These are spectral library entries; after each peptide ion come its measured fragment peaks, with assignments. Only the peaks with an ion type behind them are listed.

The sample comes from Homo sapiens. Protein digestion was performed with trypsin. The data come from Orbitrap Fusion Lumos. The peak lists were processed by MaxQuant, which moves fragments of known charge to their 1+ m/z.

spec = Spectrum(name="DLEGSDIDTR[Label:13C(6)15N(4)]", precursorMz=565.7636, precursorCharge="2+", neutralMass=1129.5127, mass_to_charge=[185.13, 201.12, 229.12, 286.18, 358.16, 401.20, 514.29, 629.31, 716.35, 773.37, 884.40, 902.41], RelativeIntensity=[534, 8529, 3440, 2676, 690, 1282, 1222, 1048, 1456, 9926, 1687, 9999], label=["y1", "a2", "b2", "y2", "b3", "y3", "y4", "y5", "y6", "y7", "y8-H2O", "y8"])
How sure: 99%

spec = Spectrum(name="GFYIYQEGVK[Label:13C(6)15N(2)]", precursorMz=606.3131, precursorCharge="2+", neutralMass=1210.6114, mass_to_charge=[120.08, 136.08, 155.13, 177.10, 205.10, 249.16, 277.16, 311.22, 368.16, 440.26, 568.32, 597.31, 731.38, 844.47, 1007.53], RelativeIntensity=[1315, 5561, 360, 2610, 1959, 1878, 437, 423, 2778, 409, 874, 605, 9999, 6489, 501], label=["Imm-F", "Imm-Y", "y1", "a2", "b2", "int. YI-CO", "int. YI", "y3", "b3", "y4", "y5", "precursor-H2O++", "y6", "y7", "y8"])
How sure: 99%

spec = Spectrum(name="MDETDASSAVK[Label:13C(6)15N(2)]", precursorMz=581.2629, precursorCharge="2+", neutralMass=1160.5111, mass_to_charge=[137.12, 155.13, 217.08, 219.08, 245.08, 247.07, 254.20, 346.12, 376.12, 412.27, 499.30, 570.33, 572.25, 685.36, 786.41, 897.44, 915.45, 1012.47, 1030.48, 1161.51], RelativeIntensity=[445, 827, 355, 1833, 774, 3996, 414, 499, 1223, 466, 1766, 2098, 389, 3674, 6308, 1611, 7465, 726, 9999, 2311], label=["y1-H2O", "y1", "int. TD", "a2", "int. DE", "b2", "y2", "int. DET", "b3", "y4", "y5", "y6", "precursor-H2O++", "y7", "y8", "y9-H2O", "y9", "y10-H2O", "y10", "precursor"])
How sure: 99%